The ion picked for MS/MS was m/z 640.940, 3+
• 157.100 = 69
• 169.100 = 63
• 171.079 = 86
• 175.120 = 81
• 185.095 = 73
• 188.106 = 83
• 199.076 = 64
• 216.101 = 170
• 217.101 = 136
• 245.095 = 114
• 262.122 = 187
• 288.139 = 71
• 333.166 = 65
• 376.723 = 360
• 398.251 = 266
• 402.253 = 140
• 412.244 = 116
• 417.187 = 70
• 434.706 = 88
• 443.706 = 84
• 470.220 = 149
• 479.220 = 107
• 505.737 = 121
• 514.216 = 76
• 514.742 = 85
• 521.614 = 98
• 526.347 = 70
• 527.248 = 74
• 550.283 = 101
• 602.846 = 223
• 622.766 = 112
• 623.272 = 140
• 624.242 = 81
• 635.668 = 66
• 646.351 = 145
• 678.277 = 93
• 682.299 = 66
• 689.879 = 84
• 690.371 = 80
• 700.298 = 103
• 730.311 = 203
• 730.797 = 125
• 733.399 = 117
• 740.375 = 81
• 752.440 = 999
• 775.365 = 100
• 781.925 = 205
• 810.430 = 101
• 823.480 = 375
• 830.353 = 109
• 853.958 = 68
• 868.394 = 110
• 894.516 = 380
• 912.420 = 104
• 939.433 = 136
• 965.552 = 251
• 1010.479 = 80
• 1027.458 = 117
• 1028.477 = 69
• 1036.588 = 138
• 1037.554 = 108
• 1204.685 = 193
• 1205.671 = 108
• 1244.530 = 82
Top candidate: FNAESQGC(+57.02)N(+0.98)HEEDAGVR
Posterior probability: 90%
Could also be: none in contention
Chemical formula: C76H113N25O32S
Explained intensity: 20%
Bonds covered: 9 of 16
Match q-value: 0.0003
Protein match: Lysyl oxidase homolog 2 (LOXL2, Q9Y4K0)
Residues: 407-423
Organism: Homo sapiens
Observed mass: 1919.798 Da
Order not shown by the fragments: F1-N2, S5-Q6, G7-C8, E11-D13, A14-V16
Assignments: y13^2 = 730.311, b2 = 262.122, y4 = 402.253, y11^2 13C = 623.272, y9 = 1027.458, b2-NH3 = 245.095, y11^2 = 622.766, y15^2 = 830.353, y8 = 912.420, y7 = 775.365, y12-NH3^2 = 678.277, y11 = 1244.530, y1 = 175.120, y9^2 = 514.216, b3 = 333.166

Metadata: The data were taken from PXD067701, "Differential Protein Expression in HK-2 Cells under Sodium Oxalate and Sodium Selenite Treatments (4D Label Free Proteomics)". Source species: Homo sapiens. Sample details: strain: HK-2; material: cells; treatment: sodium oxalate. Enzyme used for proteolysis: trypsin. Setup: Q Exactive, HCD.